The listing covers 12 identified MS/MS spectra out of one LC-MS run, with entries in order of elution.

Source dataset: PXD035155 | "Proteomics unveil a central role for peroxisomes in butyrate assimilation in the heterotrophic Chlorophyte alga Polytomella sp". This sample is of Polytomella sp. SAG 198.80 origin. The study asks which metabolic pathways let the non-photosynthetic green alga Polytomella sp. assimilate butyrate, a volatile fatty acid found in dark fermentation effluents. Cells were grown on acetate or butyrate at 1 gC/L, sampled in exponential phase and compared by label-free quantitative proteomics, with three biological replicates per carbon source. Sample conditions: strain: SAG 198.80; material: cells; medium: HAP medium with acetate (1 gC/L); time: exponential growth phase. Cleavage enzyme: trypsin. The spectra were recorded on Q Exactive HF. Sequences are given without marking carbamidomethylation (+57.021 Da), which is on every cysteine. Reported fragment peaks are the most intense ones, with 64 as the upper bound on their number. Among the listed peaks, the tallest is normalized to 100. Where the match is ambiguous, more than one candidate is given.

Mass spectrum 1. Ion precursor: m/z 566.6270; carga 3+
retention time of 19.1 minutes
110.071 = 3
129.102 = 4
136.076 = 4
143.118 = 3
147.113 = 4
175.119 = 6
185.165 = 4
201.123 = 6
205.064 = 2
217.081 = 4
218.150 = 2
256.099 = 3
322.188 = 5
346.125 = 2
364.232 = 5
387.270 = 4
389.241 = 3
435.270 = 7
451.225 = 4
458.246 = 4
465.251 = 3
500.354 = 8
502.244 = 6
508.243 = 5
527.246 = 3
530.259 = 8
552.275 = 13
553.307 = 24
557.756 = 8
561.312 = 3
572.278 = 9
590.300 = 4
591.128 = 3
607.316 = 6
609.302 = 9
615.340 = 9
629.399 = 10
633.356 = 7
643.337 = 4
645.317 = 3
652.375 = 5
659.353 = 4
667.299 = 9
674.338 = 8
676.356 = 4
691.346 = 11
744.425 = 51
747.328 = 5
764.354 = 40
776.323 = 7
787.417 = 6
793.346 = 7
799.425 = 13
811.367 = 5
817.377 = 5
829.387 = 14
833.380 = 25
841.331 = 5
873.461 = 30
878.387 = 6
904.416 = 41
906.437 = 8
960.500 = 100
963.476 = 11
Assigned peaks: 110.071: immonium H, 175.119: y(1), 322.188: y(2), 364.232: b(3), 435.270: b(4), 451.225: y(3), 552.275: y(4), 667.299: y(5), 747.328: y(6)-NH3, 764.354: y(6), 878.387: y(7)
Candidates:
1. LLHAIGSQNPDTEFR (prob. 99%)
PTMs: none; Elemental formula: C74H116N22O24; Calculated monoisotopic mass: 1696.8533 Da; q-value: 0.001; Precursor neutral mass: 1696.859 Da

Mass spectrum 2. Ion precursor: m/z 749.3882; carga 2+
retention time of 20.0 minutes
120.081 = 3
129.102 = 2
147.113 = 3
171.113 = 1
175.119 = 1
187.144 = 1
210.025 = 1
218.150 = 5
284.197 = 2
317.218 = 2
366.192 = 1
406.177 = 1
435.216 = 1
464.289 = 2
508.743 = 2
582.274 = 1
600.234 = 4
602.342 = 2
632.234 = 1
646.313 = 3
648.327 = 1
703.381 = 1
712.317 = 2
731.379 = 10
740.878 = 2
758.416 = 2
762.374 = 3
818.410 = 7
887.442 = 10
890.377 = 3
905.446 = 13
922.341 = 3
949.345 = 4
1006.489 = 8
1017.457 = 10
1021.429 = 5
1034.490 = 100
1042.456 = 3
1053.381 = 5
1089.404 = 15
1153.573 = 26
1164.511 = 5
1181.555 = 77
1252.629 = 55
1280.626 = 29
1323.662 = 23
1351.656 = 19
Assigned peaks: 120.081: immonium F, 129.102: y(1)-H2O, 147.113: y(1), 171.113: VA internal, 218.150: y(2), 317.218: y(3), 366.192: b(6)²⁺, 464.289: y(4), 508.743: b(9)-H2O²⁺, 582.274: b(10)-H2O²⁺, 602.342: b(5), 731.379: b(6), 740.878: p-NH3²⁺, 818.410: b(7), 887.442: b(8)-H2O, 905.446: b(8), 1006.489: a(9), 1017.457: b(9)-NH3, 1034.490: b(9), 1181.555: b(10), 1252.629: y(11)-H2O, 1280.626: b(11), 1323.662: y(12)-H2O, 1351.656: b(12)
Candidates:
1. RAIFNESSEFVAK (prob. 99%)
PTMs: none; Elemental formula: C67H104N18O21; Calculated monoisotopic mass: 1496.7623 Da; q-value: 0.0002; Precursor neutral mass: 1496.762 Da

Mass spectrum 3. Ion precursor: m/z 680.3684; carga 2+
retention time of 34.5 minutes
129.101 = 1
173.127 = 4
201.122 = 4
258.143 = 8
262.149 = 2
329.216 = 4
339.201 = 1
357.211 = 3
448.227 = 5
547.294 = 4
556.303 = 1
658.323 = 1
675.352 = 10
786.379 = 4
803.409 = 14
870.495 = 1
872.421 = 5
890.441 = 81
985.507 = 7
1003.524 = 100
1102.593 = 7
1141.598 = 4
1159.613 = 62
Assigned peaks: 173.127: a(2), 201.122: b(2), 258.143: b(3), 262.149: y(2), 329.216: a(4), 339.201: b(4)-H2O, 357.211: b(4), 448.227: y(3), 547.294: y(4), 658.323: y(5)-NH3, 675.352: y(5), 786.379: y(6)-NH3, 803.409: y(6), 890.441: y(7), 985.507: y(8)-H2O, 1003.524: y(8), 1102.593: y(9), 1141.598: y(10)-H2O, 1159.613: y(10)
Candidates:
1. SLGVLSQQVWSR (prob. 99%)
PTMs: none; Elemental formula: C60H98N18O18; Calculated monoisotopic mass: 1358.7306 Da; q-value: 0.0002; Precursor neutral mass: 1358.722 Da

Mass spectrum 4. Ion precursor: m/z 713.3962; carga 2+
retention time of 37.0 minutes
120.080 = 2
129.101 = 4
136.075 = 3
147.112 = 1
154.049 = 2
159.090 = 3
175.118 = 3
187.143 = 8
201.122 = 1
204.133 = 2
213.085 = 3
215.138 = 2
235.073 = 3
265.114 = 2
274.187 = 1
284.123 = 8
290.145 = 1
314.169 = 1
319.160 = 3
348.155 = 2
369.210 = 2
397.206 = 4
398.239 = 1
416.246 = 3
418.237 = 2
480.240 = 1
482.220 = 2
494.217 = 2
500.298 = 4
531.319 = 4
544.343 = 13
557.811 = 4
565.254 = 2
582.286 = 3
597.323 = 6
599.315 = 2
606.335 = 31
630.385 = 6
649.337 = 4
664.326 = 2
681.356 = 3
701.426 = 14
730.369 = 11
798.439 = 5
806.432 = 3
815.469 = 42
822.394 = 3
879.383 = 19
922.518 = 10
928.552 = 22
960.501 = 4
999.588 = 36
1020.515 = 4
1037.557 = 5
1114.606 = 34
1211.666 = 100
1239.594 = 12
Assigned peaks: 175.118: y(1), 187.143: a(2), 213.085: PD internal, 215.138: b(2), 284.123: PDA internal, 290.145: y(2), 397.206: LPDA internal, 398.239: LNAV internal, 418.237: y(3), 480.240: b(5)-H2O, 500.298: y(9)²⁺, 531.319: y(4), 557.811: y(10)²⁺, 582.286: PDALNA internal, 606.335: y(11)²⁺, 630.385: y(5), 701.426: y(6), 798.439: y(7)-NH3, 815.469: y(7), 928.552: y(8), 999.588: y(9), 1114.606: y(10), 1211.666: y(11)
Candidates:
1. TLPDALNAVLKDR (prob. 90%)
PTMs: none; Elemental formula: C62H108N18O20; Calculated monoisotopic mass: 1424.7987 Da; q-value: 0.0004; Precursor neutral mass: 1424.778 Da

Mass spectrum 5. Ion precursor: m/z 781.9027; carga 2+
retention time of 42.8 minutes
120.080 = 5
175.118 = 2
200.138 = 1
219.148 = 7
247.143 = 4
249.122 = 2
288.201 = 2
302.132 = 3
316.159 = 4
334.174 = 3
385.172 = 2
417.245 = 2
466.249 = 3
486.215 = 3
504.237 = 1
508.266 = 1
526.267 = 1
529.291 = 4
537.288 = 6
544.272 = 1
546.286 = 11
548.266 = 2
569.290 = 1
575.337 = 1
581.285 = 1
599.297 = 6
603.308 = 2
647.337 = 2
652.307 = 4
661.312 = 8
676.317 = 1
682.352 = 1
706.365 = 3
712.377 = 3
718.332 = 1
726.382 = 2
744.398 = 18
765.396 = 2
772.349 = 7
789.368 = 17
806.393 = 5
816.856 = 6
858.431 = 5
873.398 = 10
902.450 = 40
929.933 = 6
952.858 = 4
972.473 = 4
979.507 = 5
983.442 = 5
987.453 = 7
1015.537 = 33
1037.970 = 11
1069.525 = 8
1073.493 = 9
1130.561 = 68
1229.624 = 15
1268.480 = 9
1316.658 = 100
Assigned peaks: 120.080: immonium F, 175.118: y(1), 219.148: a(2), 247.143: b(2), 288.201: y(2), 302.132: SVD internal, 316.159: b(3)-H2O, 334.174: b(3), 417.245: y(3), 486.215: LQDE internal, 508.266: y(8)²⁺, 546.286: y(4), 548.266: b(5), 661.312: y(5), 772.349: y(6)-NH3, 789.368: y(6), 902.450: y(7), 1015.537: y(8), 1130.561: y(9), 1229.624: y(10), 1316.658: y(11)
Candidates:
1. FVSVDILQDEELR (prob. 99%)
PTMs: none; Elemental formula: C69H111N17O24; Calculated monoisotopic mass: 1561.7988 Da; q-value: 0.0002; Precursor neutral mass: 1561.791 Da

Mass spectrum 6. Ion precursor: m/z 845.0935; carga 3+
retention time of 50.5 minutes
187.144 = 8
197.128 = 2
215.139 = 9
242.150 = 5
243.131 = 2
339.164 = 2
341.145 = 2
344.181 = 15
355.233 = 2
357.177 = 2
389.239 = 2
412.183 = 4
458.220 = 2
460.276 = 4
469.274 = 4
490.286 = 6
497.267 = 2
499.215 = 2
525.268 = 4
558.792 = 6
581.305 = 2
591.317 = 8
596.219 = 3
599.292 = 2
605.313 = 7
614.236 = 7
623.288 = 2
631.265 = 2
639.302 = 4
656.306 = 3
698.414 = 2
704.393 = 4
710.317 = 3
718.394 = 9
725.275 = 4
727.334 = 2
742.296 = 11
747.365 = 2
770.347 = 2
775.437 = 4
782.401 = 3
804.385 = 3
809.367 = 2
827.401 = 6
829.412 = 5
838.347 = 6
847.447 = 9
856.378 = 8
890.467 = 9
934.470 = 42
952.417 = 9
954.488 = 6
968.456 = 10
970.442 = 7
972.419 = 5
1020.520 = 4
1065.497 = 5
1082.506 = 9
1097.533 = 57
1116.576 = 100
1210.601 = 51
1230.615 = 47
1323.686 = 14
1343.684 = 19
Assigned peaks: 242.150: b(3), 344.181: TLE internal, 355.233: b(4), 357.177: DQI internal, 389.239: y(3), 469.274: b(5), 490.286: y(4), 499.215: PSEAN internal, 605.313: y(5), 614.236: PSEAND internal, 718.394: y(6), 782.401: b(8), 847.447: y(7), 934.470: y(8), 1082.506: b(11), 1097.533: y(9), 1323.686: y(11)
Candidates:
1. AAVLNPSEANDQILYSELDTLEK (prob. 99%)
PTMs: none; Elemental formula: C110H177N27O41; Calculated monoisotopic mass: 2532.2595 Da; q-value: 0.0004; Precursor neutral mass: 2532.259 Da

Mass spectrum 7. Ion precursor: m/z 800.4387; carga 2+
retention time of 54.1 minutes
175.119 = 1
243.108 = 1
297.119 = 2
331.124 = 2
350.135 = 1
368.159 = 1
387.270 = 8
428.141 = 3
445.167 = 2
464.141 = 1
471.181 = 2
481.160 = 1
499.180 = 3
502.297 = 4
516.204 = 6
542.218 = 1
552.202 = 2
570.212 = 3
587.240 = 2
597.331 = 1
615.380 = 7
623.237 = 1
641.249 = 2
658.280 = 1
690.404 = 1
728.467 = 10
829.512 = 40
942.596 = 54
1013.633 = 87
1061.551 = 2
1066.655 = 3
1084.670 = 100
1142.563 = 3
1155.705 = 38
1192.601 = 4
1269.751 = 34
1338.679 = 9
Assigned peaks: 175.119: y(1), 243.108: QN internal, 331.124: b(3), 387.270: y(3), 428.141: b(4)-NH3, 445.167: b(4), 499.180: b(5)-NH3, 502.297: y(4), 516.204: b(5), 570.212: b(6)-NH3, 587.240: b(6), 615.380: y(5), 641.249: b(7)-NH3, 658.280: b(7), 690.404: y(13)-H2O²⁺, 728.467: y(6), 829.512: y(7), 942.596: y(8), 1013.633: y(9), 1066.655: y(10)-H2O, 1084.670: y(10), 1155.705: y(11), 1269.751: y(12)
Candidates:
1. SDQNAAALTILDVIR (prob. 99%)
PTMs: none; Elemental formula: C68H118N20O24; Calculated monoisotopic mass: 1598.8628 Da; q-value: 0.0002; Precursor neutral mass: 1598.863 Da

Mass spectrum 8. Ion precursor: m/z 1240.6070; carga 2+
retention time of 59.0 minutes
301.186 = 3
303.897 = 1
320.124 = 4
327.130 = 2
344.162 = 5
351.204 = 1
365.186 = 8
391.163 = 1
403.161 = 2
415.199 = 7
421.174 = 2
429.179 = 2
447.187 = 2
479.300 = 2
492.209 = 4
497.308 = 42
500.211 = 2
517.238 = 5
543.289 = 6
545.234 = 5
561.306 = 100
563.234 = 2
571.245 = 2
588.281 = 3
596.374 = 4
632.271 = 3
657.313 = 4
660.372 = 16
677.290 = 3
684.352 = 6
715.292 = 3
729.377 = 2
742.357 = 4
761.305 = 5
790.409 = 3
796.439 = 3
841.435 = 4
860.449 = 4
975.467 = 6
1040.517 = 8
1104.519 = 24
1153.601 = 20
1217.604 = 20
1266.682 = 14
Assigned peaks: 301.186: y(3)-CH4SO, 320.124: b(3), 344.162: PVM(+15.99) internal, 365.186: y(3), 403.161: b(4)-H2O, 415.199: PVM(+15.99)A internal, 421.174: b(4), 492.209: b(5), 497.308: y(5)-CH4SO, 545.234: b(6)-H2O, 561.306: y(5), 596.374: y(6)-CH4SO, 660.372: y(6), 677.290: b(7), 761.305: b(8)-NH3, 860.449: y(8), 975.467: y(9), 1104.519: y(10), 1217.604: y(11)
Candidates:
1. FGDTAANTGMLALLEDAEVPVM(+15.99)AK (prob. 90%)
PTMs: oxidation on M22; Elemental formula: C107H174N26O37S2; Calculated monoisotopic mass: 2479.1975 Da; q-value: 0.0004; Precursor neutral mass: 2479.199 Da

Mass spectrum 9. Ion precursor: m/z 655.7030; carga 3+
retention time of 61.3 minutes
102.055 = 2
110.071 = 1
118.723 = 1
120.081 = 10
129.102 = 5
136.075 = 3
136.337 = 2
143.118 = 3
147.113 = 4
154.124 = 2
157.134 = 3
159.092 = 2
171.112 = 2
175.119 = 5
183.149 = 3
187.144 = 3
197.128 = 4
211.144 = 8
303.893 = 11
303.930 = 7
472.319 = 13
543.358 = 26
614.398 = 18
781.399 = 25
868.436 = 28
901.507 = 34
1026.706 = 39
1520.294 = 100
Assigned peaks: 102.055: immonium E, 175.119: y(1), 183.149: a(2), 211.144: b(2), 472.319: y(4), 543.358: y(5), 614.398: y(6), 781.399: b(7), 901.507: y(9)
Candidates:
1. IPELQAELGLSAEAAALLR (prob. 90%)
PTMs: none; Elemental formula: C87H149N23O28; Calculated monoisotopic mass: 1964.0942 Da; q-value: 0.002; Precursor neutral mass: 1964.087 Da

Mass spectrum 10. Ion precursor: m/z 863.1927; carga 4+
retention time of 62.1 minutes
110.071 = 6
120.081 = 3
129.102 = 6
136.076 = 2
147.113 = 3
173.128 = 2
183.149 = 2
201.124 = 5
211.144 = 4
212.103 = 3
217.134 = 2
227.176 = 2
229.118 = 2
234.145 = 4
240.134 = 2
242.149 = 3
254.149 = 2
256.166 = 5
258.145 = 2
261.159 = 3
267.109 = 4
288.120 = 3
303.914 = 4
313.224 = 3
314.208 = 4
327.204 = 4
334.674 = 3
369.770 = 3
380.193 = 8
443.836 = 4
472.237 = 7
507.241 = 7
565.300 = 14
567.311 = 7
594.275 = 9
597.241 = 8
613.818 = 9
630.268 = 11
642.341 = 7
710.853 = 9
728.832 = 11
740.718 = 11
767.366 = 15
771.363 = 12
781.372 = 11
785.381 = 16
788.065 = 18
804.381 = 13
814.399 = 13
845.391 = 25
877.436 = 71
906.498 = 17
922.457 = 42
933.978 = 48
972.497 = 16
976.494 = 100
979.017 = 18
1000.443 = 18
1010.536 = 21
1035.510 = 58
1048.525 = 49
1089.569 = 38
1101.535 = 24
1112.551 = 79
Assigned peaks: 110.071: immonium H, 129.102: a(2), 147.113: y(1), 173.128: LS-CO internal, 183.149: IP-CO internal, 201.124: LS internal, 211.144: IP internal, 227.176: IL internal, 229.118: VE internal, 234.145: y(2), 240.134: EK-H2O internal, 256.166: b(3), 258.145: EK internal, 267.109: EH internal, 314.208: SIL internal, 380.193: EHL internal, 507.241: y(5), 594.275: y(6), 613.818: y(12)²⁺, 642.341: b(6), 728.832: b(13)²⁺, 785.381: b(14)²⁺, 845.391: y(9)-H2O, 877.436: b(16)²⁺, 933.978: b(17)²⁺, 976.494: y(10), 1089.569: y(11), 1112.551: b(20)²⁺
Candidates:
1. GVVEKELSETCHSILALLDEHLIPTASSGESK (prob. 90%)
PTMs: only the fixed ones; Elemental formula: C148H245N39O53S; Calculated monoisotopic mass: 3448.7396 Da; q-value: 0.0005; Precursor neutral mass: 3448.742 Da

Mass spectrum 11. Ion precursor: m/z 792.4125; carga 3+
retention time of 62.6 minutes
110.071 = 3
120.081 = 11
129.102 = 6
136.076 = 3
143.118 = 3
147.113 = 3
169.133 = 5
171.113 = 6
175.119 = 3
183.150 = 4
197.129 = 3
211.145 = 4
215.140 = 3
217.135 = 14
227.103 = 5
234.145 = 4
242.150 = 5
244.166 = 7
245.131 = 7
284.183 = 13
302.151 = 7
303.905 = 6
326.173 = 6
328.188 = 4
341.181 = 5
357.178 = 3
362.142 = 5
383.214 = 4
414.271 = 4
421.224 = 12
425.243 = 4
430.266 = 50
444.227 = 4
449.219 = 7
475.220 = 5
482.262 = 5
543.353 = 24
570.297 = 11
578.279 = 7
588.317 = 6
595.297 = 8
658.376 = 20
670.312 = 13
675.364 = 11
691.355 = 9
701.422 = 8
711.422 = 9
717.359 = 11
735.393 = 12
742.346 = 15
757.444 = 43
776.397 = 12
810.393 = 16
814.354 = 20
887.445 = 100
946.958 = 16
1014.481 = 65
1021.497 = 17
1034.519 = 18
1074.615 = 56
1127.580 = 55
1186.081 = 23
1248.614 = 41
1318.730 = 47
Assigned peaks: 120.081: immonium F, 129.102: y(1)-H2O, 147.113: y(1), 217.135: a(2), 234.145: y(2), 245.131: b(2), 302.151: PFG internal, 326.173: DLP internal, 328.188: IVD internal, 357.178: LEN internal, 425.243: VDLP internal, 430.266: y(4), 449.219: PFGF internal, 475.220: b(4), 543.353: y(5), 570.297: b(5)-H2O, 588.317: b(5), 658.376: y(6), 717.359: b(6), 757.444: y(7), 814.354: b(7)-NH3, 1074.615: y(10), 1318.730: y(12)
Candidates:
1. IMETLENPEPFGFIVDLPVSK (prob. 99%)
PTMs: none; Elemental formula: C110H171N23O33S; Calculated monoisotopic mass: 2374.2130 Da; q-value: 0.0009; Precursor neutral mass: 2374.216 Da
Looks chimeric with: VAIM(+15.99)GVGGLGHLAIQFAHAMGCDVTAIDVFPDKEAEAK [z=5] - 171.113: b(2), 675.364: y(6), 887.445: y(8), 1034.519: y(9), 1248.614: y(11)

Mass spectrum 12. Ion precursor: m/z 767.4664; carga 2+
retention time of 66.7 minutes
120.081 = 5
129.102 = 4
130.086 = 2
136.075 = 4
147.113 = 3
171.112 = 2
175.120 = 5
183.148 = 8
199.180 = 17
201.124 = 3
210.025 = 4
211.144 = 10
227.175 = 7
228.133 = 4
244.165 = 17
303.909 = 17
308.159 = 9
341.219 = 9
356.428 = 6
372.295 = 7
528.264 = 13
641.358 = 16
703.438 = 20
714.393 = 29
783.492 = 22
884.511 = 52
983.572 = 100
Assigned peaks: 129.102: y(1)-H2O, 130.086: y(1)-NH3, 147.113: y(1), 171.112: VA internal, 183.148: PI-CO internal, 199.180: a(2), 211.144: PI internal, 227.175: b(2), 228.133: LN internal, 244.165: y(2), 341.219: b(3), 703.438: b(7)-H2O, 714.393: y(6), 884.511: y(8), 983.572: y(9)
Candidates:
1. ILNPIVAVLDEIPK (prob. 99%)
PTMs: none; Elemental formula: C72H124N16O20; Calculated monoisotopic mass: 1532.9178 Da; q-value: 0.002; Precursor neutral mass: 1532.918 Da